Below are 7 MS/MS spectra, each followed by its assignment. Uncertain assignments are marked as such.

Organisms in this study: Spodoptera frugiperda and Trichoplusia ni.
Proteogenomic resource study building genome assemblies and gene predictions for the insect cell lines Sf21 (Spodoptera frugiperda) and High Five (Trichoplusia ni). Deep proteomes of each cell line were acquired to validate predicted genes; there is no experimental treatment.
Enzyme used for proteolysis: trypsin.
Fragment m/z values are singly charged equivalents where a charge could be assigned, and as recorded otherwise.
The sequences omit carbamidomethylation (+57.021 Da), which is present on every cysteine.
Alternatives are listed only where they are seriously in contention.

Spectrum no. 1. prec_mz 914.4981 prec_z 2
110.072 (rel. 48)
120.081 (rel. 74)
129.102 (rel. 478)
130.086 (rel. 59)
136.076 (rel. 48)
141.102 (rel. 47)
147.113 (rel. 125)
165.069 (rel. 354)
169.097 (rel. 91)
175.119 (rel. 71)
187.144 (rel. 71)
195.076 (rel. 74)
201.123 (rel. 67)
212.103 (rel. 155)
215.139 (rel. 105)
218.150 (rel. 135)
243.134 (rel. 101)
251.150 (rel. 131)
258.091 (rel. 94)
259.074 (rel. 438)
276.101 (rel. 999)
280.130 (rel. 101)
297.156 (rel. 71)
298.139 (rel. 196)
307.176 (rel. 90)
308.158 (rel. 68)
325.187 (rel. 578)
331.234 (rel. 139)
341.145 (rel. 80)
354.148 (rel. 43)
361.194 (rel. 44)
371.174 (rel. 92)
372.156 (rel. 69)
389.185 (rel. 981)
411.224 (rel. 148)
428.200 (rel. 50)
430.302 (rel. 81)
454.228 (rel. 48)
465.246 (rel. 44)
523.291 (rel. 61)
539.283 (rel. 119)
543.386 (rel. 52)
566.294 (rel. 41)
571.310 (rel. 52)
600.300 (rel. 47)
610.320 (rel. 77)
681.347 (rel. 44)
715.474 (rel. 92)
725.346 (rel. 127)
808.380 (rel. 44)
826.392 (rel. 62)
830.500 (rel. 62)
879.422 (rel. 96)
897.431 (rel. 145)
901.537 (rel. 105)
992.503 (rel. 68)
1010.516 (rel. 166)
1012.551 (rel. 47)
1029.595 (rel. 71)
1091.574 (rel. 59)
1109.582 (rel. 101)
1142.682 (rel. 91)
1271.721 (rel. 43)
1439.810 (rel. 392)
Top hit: M(+15.99)QLPAELQADTALVLAK
How sure: 0.99
Modifications: oxidation on M1 | Calculated monoisotopic mass: 1826.9812 Da | Order not fixed by the main ion series: M1-Q2, P4-A5, T11-A12
Fragment assignments: y_1-H2O 129.10 | y_1-NH3 130.09 | int(PA-CO) 141.10 | y_1 147.11 | int(PA) 169.10 | y_2-NH3 201.12 | b_2-CH4SO 212.10 | int(EL-CO) 215.14 | y_2 218.15 | int(EL) 243.13 | b_2-H2O 258.09 | b_2-NH3 259.07 | b_2 276.10 | int(PAE-H2O) 280.13 | int(PAE) 298.14 | b_3-CH4SO 325.19 | y_3 331.23 | a_3 361.19 | b_3-H2O 371.17 | b_3-NH3 372.16 | b_3 389.19 | int(LPAE) 411.22 | y_4 430.30 | int(PAELQ) 539.28 | y_5 543.39 | int(PAELQA) 610.32 | y_7 715.47 | y_8 830.50 | y_9 901.54 | y_10 1029.60 | y_11 1142.68 | y_12 1271.72 | y_14 1439.81

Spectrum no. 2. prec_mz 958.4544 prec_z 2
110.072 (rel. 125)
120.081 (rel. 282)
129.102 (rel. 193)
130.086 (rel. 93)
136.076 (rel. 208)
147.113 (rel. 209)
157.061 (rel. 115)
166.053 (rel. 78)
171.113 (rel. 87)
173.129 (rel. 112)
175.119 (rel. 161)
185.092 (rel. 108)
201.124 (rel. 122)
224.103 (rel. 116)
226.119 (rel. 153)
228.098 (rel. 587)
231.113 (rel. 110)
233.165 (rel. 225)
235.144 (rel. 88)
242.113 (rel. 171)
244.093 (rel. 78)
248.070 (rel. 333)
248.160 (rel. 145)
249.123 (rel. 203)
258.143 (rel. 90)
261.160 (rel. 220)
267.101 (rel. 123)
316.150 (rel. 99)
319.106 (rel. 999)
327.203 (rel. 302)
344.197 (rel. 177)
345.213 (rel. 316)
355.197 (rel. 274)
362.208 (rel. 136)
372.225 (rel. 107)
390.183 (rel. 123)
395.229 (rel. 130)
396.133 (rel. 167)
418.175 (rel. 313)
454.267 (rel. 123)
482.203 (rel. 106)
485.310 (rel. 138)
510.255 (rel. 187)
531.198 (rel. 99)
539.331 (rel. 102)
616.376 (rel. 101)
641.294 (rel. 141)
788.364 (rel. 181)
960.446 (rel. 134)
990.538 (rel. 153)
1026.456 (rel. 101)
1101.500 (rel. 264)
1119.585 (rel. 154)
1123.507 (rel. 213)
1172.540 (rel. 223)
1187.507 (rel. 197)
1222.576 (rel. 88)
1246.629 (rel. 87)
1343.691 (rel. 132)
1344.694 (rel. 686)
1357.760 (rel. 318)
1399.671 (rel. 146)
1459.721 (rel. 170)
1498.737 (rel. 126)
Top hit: SCAVVNLAGQQFMDFTK
How sure: 0.99
Modifications: only the fixed ones | Calculated monoisotopic mass: 1914.8968 Da | Order not fixed by the main ion series: S1-C2, N6-L7, G9-Q11
Fragment assignments: immonium F 120.08 | y_1-H2O 129.10 | y_1-NH3 130.09 | y_1 147.11 | b_2 248.07 | y_2 248.16 | b_3 319.11 | int(VNL) 327.20 | a_4 390.18 | y_3 395.23 | b_4 418.18 | y_4 510.26 | y_5 641.29 | y_6 788.36 | y_9 1101.50 | y_10 1172.54 | y_12 1399.67 | y_13 1498.74

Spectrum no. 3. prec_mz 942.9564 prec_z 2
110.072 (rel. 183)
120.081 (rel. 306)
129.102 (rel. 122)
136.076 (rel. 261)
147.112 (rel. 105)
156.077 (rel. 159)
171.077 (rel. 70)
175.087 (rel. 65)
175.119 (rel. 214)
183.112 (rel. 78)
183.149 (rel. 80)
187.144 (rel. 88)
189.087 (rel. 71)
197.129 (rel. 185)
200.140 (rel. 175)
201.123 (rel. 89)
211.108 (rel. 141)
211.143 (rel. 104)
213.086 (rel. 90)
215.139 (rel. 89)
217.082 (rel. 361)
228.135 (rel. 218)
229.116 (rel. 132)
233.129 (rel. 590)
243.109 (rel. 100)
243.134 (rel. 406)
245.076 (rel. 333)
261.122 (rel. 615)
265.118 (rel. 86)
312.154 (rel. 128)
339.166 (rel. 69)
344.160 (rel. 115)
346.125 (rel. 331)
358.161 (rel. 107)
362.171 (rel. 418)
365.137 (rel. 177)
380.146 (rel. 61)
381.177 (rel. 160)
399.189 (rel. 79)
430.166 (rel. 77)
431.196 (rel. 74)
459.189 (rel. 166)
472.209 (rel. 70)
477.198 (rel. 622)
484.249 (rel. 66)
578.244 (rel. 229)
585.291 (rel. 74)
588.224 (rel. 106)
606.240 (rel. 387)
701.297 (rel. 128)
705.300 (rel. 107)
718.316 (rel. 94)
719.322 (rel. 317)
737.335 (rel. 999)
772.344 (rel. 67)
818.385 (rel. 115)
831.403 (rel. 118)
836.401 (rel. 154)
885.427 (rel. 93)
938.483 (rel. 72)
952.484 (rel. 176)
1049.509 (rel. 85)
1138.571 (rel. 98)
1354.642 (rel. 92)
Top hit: LSM(+15.99)GAAGNLAFVPYTDEL
How sure: 0.90
Modifications: oxidation on M3 | Calculated monoisotopic mass: 1883.8975 Da | Order not fixed by the main ion series: L1-S2, M3-N8, A10-F11, P13-L18
Fragment assignments: immonium F 120.08 | immonium Y 136.08 | b_2-H2O 183.11 | b_2 201.12 | int(AGN) 243.11 | y_2-H2O 243.13 | int(PYT-H2O) 344.16 | int(TDE) 346.13 | y_3-H2O 358.16 | int(PYT) 362.17 | int(YTD) 380.15 | int(PYTD) 477.20 | int(PYTDE) 606.24 | b_8-NH3 701.30 | b_8 718.32 | y_6-H2O 719.32 | y_6 737.34 | y_7-H2O 818.39 | b_9 831.40 | y_7 836.40 | b_11 1049.51

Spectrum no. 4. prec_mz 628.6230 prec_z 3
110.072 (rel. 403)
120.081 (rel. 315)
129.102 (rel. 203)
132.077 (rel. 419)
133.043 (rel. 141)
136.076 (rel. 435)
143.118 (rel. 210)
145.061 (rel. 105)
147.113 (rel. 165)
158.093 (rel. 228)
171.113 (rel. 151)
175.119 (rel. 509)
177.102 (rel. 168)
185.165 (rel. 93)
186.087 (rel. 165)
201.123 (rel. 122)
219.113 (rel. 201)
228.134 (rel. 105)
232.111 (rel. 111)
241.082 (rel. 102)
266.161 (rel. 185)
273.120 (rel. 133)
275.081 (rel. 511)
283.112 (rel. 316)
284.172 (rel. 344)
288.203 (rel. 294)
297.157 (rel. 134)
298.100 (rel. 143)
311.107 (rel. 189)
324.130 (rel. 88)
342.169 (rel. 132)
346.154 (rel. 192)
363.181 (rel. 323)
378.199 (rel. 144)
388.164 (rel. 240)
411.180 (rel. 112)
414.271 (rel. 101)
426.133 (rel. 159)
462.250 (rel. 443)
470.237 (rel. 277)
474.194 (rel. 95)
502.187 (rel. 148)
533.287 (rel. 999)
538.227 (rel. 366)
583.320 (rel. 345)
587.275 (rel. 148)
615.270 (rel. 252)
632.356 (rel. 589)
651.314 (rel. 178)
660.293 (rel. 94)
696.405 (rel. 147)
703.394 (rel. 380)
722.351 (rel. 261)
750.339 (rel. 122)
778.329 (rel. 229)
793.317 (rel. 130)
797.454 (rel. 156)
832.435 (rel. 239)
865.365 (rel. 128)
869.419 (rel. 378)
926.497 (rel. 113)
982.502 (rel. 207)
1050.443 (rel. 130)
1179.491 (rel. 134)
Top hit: M(+15.99)YDLNASM(+15.99)ETILGEHK
How sure: 0.99
Modifications: oxidation on M1 and oxidation on M8 | Calculated monoisotopic mass: 1882.8441 Da | From protein: Mitotic checkpoint protein BUB3 (LOC118272682, A0A2H1V339) | Order not fixed by the main ion series: M1-Y2, L4-M8, G13-E14
Fragment assignments: immonium H 110.07 | y_1-H2O 129.10 | immonium Y 136.08 | y_1 147.11 | y_2-H2O 266.16 | int(NAS) 273.12 | a_2 283.11 | y_2 284.17 | b_2 311.11 | int(GEH) 324.13 | b_3 426.13 | y_4 470.24 | y_5 583.32 | y_6 696.41 | b_7-H2O 793.32 | y_7 797.45 | y_8 926.50

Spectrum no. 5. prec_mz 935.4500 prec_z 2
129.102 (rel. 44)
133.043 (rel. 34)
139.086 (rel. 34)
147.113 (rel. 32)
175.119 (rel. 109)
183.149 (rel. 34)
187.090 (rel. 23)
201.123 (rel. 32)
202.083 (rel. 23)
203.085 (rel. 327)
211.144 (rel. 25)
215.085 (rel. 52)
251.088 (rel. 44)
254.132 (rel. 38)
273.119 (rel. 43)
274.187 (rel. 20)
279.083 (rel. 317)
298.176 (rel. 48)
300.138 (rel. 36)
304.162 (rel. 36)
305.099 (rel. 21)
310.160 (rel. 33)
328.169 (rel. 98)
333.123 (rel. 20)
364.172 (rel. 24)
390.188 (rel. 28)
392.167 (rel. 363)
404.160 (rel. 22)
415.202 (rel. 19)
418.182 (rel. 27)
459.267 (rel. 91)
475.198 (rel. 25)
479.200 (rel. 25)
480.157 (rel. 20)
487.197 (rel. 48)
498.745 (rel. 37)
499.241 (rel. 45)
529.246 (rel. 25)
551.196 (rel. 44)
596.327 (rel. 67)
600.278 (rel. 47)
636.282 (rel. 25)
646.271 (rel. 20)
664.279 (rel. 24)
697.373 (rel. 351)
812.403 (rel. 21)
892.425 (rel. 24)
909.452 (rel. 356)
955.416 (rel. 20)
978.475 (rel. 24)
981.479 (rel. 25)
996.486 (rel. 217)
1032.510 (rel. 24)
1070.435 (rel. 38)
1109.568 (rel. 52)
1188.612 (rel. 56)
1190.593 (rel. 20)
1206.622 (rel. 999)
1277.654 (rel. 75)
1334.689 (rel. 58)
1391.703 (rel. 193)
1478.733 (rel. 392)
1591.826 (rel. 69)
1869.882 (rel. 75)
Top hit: M(+15.99)MISGGAPLSPDTHGQVR
How sure: 0.70
Could also be: MM(+15.99)ISGGAPLSPDTHGQVR - 0.30
Fragment assignments (first sequence): y_1 175.12 | int(PL-CO) 183.15 | int(IS) 201.12 | int(SGG) 202.08 | int(PL) 211.14 | b_2-CH4SO 215.09 | a_2 251.09 | int(SGGA) 273.12 | y_2 274.19 | b_2 279.08 | int(PLS) 298.18 | b_3-CH4SO 328.17 | a_3 364.17 | b_3 392.17 | b_4-CH4SO 415.20 | y_4 459.27 | b_4 479.20 | y_9^2 498.75 | b_6-CH4SO 529.25 | y_5 596.33 | b_7-CH4SO 600.28 | a_7 636.28 | b_7-H2O 646.27 | b_7 664.28 | y_6 697.37 | y_7 812.40 | y_8-NH3 892.43 | y_8 909.45 | y_9-H2O 978.48 | y_9 996.49 | y_10 1109.57 | y_11-H2O 1188.61 | y_11 1206.62 | y_12 1277.65 | y_13 1334.69 | y_14 1391.70 | y_15 1478.73 | y_16 1591.83 | p 1869.88

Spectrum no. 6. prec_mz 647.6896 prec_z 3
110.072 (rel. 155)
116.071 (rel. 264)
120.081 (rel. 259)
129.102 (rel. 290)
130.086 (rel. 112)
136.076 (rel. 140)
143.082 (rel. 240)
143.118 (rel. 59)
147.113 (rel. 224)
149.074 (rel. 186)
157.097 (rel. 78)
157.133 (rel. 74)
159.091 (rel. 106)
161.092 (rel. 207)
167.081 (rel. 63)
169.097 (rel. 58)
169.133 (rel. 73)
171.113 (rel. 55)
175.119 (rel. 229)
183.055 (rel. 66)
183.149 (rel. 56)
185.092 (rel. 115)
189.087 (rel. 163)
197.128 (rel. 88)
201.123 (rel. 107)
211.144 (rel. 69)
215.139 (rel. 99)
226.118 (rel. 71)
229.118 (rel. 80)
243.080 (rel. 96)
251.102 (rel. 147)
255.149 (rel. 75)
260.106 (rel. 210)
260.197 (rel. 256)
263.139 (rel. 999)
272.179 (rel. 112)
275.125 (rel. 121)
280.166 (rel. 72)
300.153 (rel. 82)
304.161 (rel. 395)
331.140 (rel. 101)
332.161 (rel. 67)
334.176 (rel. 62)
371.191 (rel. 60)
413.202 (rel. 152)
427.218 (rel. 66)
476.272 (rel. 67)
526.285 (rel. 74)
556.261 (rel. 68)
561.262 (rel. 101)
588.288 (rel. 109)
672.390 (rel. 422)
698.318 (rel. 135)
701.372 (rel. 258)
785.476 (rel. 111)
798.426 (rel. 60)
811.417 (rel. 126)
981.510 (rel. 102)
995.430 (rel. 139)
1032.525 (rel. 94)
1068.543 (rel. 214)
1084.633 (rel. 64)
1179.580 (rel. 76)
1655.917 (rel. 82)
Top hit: STPSLEELGNKLPVTDIK
How sure: 0.90
Modifications: none | Calculated monoisotopic mass: 1940.0466 Da | Order not fixed by the main ion series: S1-T2, S4-L8, G9-K11, P13-V14, T15-D16
Fragment assignments: y_1-H2O 129.10 | y_1-NH3 130.09 | y_1 147.11 | a_2 161.09 | b_2 189.09 | y_2 260.20 | y_4 476.27 | y_6 672.39 | y_7 785.48 | y_10 1084.63 | y_15 1655.92

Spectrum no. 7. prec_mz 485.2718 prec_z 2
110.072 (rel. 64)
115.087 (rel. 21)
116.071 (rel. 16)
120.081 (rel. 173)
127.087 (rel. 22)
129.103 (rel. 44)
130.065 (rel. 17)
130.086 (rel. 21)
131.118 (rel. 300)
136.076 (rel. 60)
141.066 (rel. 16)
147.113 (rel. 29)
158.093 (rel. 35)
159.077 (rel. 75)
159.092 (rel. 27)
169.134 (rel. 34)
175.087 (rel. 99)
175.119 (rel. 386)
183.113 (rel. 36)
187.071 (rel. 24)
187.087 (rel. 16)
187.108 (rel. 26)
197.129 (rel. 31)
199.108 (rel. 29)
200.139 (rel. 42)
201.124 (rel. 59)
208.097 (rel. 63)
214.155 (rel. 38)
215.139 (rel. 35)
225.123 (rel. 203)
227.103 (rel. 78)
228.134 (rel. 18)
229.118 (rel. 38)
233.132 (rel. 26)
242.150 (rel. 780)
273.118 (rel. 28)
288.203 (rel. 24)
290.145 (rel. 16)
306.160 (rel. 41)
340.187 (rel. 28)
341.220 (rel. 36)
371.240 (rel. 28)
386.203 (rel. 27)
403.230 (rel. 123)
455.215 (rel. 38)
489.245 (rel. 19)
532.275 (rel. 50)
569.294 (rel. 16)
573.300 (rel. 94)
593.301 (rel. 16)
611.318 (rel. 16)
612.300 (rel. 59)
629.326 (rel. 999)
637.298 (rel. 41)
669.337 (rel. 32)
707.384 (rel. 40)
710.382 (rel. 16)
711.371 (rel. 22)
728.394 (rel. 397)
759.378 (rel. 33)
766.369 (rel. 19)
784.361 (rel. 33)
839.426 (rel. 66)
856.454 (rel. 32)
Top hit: LQVPELDR
How sure: 0.99
Modifications: none | Calculated monoisotopic mass: 968.5291 Da | Order not fixed by the main ion series: none
Fragment assignments: y_1-NH3 158.09 | int(VP-CO) 169.13 | y_1 175.12 | int(VP) 197.13 | int(PE-CO) 199.11 | int(QV-CO) 200.14 | int(LD-CO) 201.12 | a_2 214.16 | b_2-NH3 225.12 | int(PE) 227.10 | int(QV) 228.13 | int(LD) 229.12 | b_2 242.15 | y_2-NH3 273.12 | y_2 290.15 | y_5-H2O^2 306.16 | int(PEL) 340.19 | b_3 341.22 | y_3-NH3 386.20 | y_3 403.23 | int(PELD) 455.22 | y_4 532.28 | y_5-H2O 611.32 | y_5-NH3 612.30 | y_5 629.33 | y_6-H2O 710.38 | y_6-NH3 711.37 | y_6 728.39 | y_7-NH3 839.43 | y_7 856.45